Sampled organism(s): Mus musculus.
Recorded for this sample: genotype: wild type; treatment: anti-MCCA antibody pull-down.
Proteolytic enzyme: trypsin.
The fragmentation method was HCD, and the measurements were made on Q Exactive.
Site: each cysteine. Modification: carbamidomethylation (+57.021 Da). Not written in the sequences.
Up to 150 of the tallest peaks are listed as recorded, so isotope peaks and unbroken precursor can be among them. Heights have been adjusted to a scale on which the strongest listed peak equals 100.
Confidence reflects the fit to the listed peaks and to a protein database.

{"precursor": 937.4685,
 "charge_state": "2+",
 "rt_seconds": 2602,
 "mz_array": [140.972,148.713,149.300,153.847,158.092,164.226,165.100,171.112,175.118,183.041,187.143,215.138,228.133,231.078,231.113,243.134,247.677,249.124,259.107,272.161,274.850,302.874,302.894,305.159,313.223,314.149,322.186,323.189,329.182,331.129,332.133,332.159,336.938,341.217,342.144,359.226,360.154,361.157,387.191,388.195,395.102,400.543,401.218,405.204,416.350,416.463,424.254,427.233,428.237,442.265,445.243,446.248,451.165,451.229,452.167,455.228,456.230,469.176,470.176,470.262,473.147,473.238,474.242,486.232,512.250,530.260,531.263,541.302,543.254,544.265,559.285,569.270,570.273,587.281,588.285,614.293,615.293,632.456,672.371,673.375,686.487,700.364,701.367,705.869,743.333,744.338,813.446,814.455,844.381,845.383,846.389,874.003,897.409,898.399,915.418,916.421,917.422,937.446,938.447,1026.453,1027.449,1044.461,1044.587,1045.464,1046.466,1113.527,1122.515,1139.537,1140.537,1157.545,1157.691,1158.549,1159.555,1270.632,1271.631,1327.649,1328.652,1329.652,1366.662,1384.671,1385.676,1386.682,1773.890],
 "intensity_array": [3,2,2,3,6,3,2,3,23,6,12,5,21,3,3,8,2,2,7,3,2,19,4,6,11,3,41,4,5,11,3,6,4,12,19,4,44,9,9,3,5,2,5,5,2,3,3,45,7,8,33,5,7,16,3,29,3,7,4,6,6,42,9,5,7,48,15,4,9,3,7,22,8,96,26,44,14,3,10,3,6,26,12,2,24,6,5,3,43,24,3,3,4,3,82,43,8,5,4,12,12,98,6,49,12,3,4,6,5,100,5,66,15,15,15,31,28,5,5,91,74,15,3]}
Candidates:
* QFTIGGLLEATEYEFR, probability 99%
Modified residues: none; Monoisotopic mass: 1872.9258 Da; Mass error: -1.8 ppm; Taxon: Mus musculus; Precursor neutral mass: 1872.922 Da; Stretches of unproven order: Q1-I4
Peak identities: y(1) (175.12), y(2) (322.19), y(3) (451.23), y(4) (614.29), y(5) (743.33), y(6) (844.38), y(7) (915.42), y(8) (1044.46), y(9) (1157.55), y(10) (1270.63), y(11) (1327.65), y(12) (1384.67), y(1)-NH3 (158.09), y(2)-NH3 (305.16), y(7)-H2O (897.41), y(7)-NH3 (898.40), y(8)-H2O (1026.45), y(9)-H2O (1139.54), y(12)-H2O (1366.66), b(2)-NH3 (259.11), b(3)-NH3 (360.15), b(4)-NH3 (473.24), b(5)-NH3 (530.26), b(6)-NH3 (587.28), b(7)-NH3 (700.36), b(8)-NH3 (813.45), IG internal (171.11), TI-CO internal (187.14), TI internal (215.14), IGG internal (228.13), FT-H2O internal (231.11), LE internal (243.13), FT internal (249.12), TIG internal (272.16), TIGG internal (329.18), IGGL internal (341.22), y(2) 13C (323.19), b(3)-NH3 13C (361.16), b(4)-NH3 13C (474.24), b(5)-NH3 13C (531.26), b(6)-NH3 13C (588.29), y(4) 13C (615.29), b(7)-NH3 13C (701.37), y(5) 13C (744.34), b(8)-NH3 13C (814.46), y(6) 13C (845.38), y(6) 13C2 (846.39), y(7) 13C (916.42), y(7) 13C2 (917.42), y(8)-H2O 13C (1027.45), y(8) 13C (1045.46), y(8) 13C2 (1046.47), y(9)-H2O 13C (1140.54), y(9) 13C (1158.55), y(9) 13C2 (1159.56), y(10) 13C (1271.63), y(11) 13C (1328.65), y(11) 13C2 (1329.65), y(12) 13C (1385.68), y(12) 13C2 (1386.68)